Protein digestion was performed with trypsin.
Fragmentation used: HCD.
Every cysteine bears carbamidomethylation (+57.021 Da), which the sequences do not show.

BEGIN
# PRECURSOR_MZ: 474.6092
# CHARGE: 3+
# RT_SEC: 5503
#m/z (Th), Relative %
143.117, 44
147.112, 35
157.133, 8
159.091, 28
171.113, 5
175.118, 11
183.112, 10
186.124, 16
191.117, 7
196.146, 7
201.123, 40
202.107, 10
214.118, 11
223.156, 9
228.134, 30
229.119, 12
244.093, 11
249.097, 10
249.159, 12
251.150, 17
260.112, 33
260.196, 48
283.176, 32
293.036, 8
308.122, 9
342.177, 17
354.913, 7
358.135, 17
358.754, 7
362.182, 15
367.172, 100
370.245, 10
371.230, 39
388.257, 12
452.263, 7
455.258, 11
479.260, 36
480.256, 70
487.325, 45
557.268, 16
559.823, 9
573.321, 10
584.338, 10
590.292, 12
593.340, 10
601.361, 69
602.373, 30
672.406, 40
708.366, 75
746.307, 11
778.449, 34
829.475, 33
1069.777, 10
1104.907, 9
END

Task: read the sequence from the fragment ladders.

Precursor m/z = 474.6092, charge = 3+, neutral mass = 1420.806 Da.

y ions: C-terminus first, starting mass water plus a proton (19.018):
y1 147.112: +128.094 = K
y2 260.196: +113.084 = L/I
y3 388.257: +128.061 = Q
y4 487.325: +99.068 = V
y5 601.361: +114.036 = N
y7 829.475: +228.114 = perhaps D + L/I, or E + V (order unknown)
From the last y ion up to MH+: 592.34 = residues not identified by this step

For the b series, read from the N-terminus and start from a proton (1.007):
b(n) 367.172: +366.165 = residues not identified by this step
b(n) 480.256: +113.084 = L/I
b(n) 593.340: +113.084 = L/I
b(n) 708.366: +115.026 = D

From b 708.366, y 601.361 and the neutral mass: 113.09 = L/I

Sequence with mass gaps: [366.165]LLDLNVQLK. L is written for L/I.

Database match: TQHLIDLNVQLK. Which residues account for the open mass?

TQH weighs 366.165, for the gap of 366.165.
Peptide mass: 1420.804 Da (calculated).

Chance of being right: 99%
Fragment assignments: y1 = 147.112 | y2 = 260.196 | y3 = 388.257 | y4 = 487.325 | y5 = 601.361 | y7 = 829.475 | b3 = 367.172 | b4 = 480.256 | b5 = 593.340 | b6 = 708.366 | y3-H2O = 370.245 | y3-NH3 = 371.230 | y5-NH3 = 584.338 | a4 = 452.263 | internal-NV-CO = 186.124 | internal-ID-CO = 201.123 | internal-NV = 214.118 | internal-HL-CO = 223.156 | internal-LN = 228.134 | internal-ID = 229.119 | internal-HL = 251.150 | internal-NVQ = 342.177 | internal-LNVQ = 455.258 | internal-HLID = 479.260